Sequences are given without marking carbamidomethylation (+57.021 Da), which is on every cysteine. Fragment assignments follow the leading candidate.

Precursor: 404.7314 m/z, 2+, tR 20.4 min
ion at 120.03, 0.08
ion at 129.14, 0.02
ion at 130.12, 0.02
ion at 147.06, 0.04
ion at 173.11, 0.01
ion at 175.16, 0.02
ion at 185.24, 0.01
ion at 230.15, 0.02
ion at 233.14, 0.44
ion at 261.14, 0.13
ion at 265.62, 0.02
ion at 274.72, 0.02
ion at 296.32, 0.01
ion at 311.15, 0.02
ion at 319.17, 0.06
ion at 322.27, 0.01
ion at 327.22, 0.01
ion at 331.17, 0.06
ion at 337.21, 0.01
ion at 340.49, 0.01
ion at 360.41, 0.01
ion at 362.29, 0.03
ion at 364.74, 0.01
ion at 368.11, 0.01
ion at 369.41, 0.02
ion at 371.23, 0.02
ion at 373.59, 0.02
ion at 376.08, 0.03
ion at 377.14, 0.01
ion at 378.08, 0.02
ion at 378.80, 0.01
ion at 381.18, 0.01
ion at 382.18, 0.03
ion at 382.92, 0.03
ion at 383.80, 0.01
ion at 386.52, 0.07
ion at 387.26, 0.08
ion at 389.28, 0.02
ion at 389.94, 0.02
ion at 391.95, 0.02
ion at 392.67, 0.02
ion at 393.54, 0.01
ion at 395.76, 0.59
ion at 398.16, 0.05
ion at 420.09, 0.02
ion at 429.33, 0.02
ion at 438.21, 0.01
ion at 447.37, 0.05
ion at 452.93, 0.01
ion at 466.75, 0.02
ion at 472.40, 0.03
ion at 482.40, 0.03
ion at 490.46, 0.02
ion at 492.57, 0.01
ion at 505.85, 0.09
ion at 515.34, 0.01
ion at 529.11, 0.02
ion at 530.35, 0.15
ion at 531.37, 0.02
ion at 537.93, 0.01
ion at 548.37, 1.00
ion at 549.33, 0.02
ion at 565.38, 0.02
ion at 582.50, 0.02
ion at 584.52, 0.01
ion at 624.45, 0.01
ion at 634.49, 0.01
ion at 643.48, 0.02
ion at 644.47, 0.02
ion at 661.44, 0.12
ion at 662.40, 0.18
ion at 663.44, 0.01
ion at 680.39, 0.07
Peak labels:
- 147.06: y1
- 233.14: a2
- 261.14: b2
- 319.17: y3
- 362.29: b3
- 395.76: prec-18^2
- 447.37: y4
- 472.40: b4-18
- 530.35: b5-17 or y5-18
- 548.37: y5
- 549.33: y5 iso1
- 661.44: y6
- 662.40: b6
- 663.44: b6 iso1
Best hit: FLTKGDK
Probability correct: 0.99
Close rivals: -
Mods: none; Formula: C37H61N9O11; Calculated mass: 807.4491 Da; Precursor error: -1.0 ppm; Intensity explained: 68%; Bonds covered: 5 of 6; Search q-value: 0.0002; Source protein: Translation initiation factor IF-3 (infC, A6QHL4); Protein positions: 113-119; Stretches of unproven order: G5-D6

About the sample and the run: Sample: Staphylococcus aureus subsp. aureus str. Newman. Proteins were cut into peptides with trypsin. Fragmentation was done with CID. Low-resolution MS/MS; allow 0.5 m/z on fragment masses.